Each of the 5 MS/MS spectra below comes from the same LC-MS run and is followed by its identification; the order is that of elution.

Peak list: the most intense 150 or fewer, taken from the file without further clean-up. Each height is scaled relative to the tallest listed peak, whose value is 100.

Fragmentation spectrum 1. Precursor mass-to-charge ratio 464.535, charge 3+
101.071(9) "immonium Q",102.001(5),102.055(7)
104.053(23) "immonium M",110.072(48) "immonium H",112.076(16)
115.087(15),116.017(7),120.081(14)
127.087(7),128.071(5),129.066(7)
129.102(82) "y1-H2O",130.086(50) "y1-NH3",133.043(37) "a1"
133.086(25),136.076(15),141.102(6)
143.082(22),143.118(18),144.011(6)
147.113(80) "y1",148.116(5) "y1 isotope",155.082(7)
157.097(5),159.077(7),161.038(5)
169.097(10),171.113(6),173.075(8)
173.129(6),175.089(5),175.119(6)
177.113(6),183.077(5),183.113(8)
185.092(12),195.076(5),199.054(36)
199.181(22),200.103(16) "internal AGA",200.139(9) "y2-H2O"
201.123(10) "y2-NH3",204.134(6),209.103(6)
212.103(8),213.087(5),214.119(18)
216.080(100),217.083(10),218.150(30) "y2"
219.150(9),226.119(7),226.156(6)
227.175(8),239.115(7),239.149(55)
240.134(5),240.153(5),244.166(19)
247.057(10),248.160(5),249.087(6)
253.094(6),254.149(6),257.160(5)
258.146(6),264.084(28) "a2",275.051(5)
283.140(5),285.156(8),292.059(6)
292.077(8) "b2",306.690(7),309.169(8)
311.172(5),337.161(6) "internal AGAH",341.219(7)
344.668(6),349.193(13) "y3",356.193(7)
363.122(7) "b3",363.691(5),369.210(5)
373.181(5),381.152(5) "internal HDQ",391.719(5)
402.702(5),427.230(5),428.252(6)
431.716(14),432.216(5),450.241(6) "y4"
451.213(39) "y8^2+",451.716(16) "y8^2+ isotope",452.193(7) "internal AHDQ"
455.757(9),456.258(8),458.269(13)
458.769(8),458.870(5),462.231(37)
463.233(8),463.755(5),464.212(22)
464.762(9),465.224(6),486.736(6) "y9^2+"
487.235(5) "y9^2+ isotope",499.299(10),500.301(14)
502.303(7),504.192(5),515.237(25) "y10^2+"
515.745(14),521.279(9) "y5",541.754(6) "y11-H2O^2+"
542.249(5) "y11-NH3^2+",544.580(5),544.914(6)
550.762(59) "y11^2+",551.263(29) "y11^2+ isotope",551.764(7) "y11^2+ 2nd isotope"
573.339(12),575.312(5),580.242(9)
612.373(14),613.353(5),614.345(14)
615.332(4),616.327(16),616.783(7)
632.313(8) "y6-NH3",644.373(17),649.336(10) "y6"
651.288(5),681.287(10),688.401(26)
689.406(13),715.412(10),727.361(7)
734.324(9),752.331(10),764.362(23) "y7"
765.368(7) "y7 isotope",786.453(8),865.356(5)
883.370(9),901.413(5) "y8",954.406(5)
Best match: C[Carbamidomethyl]MAGAHDQATMAK - 0.99
Precursor neutral mass: 1390.583 Da

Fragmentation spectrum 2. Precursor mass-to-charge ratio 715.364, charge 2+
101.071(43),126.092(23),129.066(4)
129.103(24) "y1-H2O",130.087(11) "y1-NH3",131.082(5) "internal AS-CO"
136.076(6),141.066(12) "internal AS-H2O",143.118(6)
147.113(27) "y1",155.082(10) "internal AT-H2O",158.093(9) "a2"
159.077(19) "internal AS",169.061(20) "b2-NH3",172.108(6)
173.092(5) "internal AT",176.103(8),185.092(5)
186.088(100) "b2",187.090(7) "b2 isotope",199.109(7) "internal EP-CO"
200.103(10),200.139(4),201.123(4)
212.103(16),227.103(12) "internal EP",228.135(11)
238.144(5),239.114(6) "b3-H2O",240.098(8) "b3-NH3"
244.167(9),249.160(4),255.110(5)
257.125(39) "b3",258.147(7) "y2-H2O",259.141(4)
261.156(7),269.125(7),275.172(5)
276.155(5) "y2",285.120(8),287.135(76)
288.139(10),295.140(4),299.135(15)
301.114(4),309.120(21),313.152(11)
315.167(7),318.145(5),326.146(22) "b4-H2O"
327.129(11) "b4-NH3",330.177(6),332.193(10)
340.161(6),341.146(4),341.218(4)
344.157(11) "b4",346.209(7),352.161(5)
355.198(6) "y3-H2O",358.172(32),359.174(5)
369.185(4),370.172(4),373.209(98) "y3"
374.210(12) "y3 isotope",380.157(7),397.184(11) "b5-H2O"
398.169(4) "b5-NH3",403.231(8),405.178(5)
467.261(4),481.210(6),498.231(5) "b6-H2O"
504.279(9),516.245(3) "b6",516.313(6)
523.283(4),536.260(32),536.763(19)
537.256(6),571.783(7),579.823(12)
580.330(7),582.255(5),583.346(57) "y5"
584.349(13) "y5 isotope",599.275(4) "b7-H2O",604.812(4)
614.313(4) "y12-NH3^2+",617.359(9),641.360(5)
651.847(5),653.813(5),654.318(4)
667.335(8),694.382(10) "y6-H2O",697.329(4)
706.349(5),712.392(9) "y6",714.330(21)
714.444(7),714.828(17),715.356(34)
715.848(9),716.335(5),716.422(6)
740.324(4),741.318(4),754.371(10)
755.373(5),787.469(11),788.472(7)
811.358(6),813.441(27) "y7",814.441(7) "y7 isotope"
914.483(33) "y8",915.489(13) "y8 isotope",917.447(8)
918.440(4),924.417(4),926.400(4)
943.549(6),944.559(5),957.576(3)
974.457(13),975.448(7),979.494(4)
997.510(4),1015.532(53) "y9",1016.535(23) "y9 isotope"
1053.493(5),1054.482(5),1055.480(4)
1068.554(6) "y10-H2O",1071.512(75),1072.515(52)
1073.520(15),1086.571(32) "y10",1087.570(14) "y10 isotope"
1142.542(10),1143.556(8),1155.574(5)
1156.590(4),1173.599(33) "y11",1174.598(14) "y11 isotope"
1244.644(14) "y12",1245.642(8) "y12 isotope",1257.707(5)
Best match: ANASATTTEPLPEK - 0.99
Precursor neutral mass: 1428.713 Da

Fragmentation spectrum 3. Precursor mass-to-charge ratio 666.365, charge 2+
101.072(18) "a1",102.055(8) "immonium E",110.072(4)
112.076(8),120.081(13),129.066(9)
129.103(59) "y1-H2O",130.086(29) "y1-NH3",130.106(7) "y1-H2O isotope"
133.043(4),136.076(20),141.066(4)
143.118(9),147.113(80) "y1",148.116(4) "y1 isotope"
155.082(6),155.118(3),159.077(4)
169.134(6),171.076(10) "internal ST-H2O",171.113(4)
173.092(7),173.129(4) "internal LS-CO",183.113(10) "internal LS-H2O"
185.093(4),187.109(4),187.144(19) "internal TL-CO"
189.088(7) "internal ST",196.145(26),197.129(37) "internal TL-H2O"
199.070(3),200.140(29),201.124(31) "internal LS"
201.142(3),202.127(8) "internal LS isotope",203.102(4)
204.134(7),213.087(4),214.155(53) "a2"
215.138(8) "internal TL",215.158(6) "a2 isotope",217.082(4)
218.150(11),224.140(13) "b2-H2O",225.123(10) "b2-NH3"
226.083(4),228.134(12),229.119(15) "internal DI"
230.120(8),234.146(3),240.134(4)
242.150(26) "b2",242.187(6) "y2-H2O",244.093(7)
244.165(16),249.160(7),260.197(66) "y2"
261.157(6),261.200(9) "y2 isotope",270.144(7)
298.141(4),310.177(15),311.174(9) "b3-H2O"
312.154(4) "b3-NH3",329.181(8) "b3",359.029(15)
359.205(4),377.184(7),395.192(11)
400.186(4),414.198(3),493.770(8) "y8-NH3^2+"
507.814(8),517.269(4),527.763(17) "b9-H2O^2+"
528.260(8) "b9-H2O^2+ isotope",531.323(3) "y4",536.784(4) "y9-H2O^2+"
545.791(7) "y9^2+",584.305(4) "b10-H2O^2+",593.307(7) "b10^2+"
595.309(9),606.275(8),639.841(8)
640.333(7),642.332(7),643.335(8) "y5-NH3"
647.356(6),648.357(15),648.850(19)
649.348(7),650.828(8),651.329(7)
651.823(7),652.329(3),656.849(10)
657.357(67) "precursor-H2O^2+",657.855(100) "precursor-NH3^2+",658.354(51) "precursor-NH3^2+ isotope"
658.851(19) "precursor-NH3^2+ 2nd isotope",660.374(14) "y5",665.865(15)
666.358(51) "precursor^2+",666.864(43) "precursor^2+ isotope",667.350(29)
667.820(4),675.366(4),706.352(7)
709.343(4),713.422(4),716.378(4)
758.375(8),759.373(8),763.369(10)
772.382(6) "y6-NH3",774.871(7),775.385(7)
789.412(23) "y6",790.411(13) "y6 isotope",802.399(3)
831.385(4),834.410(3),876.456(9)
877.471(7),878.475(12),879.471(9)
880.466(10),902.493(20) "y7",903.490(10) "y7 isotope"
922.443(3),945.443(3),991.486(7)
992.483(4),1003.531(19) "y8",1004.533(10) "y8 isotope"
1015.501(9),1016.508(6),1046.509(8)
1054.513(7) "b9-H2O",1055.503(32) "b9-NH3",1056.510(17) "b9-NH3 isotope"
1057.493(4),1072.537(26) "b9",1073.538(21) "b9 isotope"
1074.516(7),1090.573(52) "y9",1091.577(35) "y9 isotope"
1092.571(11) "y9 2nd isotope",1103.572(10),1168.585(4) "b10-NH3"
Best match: QLSTLEERDIK - 0.99
Precursor neutral mass: 1330.715 Da

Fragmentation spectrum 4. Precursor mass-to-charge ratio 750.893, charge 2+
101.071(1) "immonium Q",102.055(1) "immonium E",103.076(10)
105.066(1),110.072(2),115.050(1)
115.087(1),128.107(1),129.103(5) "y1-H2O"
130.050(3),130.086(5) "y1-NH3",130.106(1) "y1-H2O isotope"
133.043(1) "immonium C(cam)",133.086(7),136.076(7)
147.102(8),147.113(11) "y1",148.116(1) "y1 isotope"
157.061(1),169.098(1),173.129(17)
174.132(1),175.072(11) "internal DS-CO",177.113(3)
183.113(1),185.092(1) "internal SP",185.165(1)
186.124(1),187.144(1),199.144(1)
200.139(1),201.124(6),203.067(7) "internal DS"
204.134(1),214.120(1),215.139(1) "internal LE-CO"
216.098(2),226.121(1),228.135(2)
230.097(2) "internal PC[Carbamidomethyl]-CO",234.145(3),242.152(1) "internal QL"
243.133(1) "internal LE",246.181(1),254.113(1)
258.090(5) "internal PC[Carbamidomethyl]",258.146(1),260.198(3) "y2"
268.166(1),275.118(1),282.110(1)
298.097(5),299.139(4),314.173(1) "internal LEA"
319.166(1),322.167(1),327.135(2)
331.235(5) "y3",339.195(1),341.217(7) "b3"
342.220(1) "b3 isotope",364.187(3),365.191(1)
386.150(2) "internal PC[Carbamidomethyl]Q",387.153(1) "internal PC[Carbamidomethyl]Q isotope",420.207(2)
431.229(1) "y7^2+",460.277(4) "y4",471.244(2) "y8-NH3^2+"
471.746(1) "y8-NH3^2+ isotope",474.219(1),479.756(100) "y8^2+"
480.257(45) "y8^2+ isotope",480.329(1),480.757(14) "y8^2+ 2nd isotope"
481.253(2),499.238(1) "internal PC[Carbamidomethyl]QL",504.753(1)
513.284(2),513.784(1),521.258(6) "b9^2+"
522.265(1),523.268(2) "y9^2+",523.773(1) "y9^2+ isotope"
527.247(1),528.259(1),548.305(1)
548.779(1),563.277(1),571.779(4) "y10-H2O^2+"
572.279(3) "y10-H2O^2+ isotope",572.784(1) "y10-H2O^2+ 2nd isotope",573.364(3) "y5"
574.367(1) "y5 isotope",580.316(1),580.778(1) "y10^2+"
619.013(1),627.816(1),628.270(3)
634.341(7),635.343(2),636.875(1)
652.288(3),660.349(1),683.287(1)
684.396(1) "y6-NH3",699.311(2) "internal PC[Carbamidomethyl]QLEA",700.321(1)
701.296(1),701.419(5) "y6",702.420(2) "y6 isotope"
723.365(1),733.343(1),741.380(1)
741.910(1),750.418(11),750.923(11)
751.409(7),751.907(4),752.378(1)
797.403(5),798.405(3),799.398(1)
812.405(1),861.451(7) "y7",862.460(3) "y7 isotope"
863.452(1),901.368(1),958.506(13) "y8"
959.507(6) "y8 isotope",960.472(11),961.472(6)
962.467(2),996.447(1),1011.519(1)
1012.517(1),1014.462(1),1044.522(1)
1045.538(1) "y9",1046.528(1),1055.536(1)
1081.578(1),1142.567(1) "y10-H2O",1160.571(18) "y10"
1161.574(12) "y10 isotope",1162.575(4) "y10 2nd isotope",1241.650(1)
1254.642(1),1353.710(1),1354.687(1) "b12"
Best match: [Acetyl]-GLKDSPC[Carbamidomethyl]QLEALK - 0.95
Precursor neutral mass: 1499.771 Da

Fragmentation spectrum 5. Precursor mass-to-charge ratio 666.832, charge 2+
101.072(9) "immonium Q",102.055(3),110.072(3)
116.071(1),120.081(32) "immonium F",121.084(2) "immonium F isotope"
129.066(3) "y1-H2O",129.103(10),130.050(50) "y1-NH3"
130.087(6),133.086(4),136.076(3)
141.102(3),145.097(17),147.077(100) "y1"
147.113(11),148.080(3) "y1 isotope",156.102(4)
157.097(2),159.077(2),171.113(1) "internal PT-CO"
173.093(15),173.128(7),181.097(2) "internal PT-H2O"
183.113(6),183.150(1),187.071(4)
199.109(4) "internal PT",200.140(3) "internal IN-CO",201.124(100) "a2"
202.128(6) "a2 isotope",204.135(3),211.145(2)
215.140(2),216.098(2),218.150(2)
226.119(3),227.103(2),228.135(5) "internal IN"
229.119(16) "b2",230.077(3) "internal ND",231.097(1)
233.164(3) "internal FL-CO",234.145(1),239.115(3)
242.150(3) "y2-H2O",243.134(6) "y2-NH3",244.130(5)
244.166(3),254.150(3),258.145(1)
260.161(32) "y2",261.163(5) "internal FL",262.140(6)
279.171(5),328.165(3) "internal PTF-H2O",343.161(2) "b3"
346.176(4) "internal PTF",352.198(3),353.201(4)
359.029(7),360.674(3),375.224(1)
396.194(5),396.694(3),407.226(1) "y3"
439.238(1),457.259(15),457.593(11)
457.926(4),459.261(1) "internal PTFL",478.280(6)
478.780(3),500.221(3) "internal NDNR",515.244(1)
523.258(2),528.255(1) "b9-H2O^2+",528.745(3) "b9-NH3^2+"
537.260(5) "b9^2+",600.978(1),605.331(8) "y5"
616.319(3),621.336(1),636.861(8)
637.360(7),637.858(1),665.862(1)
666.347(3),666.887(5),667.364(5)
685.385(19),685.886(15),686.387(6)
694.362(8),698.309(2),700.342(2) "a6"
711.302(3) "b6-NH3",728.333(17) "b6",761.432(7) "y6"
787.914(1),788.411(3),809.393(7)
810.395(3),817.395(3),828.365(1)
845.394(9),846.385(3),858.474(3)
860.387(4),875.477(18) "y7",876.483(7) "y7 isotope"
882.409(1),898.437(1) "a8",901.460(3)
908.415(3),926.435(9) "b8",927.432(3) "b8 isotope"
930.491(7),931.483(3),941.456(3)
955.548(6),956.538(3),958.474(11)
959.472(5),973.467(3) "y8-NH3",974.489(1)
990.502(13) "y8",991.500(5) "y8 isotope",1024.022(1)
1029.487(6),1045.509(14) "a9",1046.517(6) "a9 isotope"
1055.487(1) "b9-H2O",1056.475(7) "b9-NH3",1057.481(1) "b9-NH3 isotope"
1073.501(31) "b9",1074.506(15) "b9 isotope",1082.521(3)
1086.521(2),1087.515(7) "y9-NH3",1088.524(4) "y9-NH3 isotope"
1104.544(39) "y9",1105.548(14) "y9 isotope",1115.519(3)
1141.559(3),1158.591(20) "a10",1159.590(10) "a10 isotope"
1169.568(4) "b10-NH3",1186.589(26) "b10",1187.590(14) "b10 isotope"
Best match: DINDNRPTFLQ - 0.99
Precursor neutral mass: 1331.649 Da

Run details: The biological material was derived from Homo sapiens. The sample: material: colorectal tissue, microdissected cells (FFPE); clinical group: adenoma. Fragmentation type: HCD.